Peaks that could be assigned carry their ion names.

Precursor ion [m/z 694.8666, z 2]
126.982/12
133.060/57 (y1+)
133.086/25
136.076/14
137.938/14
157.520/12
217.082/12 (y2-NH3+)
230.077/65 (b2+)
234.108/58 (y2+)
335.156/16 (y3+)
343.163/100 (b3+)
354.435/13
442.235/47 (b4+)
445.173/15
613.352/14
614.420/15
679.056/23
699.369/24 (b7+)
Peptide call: NDLVSAVLELTTN, very high, 99%
Mods: none
Elemental formula: C59H101N15O23
Monoisotopic mass: 1387.7195 Da
Precursor mass error: -0.6 ppm
Intensity explained: 71%
From protein: Nascent polypeptide-associated complex subunit alpha (nacA, Q54U07)
Neutral mass: 1387.719 Da
Stretches of unproven order: N1-D2, S5-V7, L8-L10

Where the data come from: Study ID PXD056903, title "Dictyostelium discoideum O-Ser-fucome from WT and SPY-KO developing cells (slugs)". The sample was obtained from Dictyostelium discoideum. Digestion was done with trypsin. Spectra were acquired by HCD fragmentation; the instrument was Q Exactive Plus.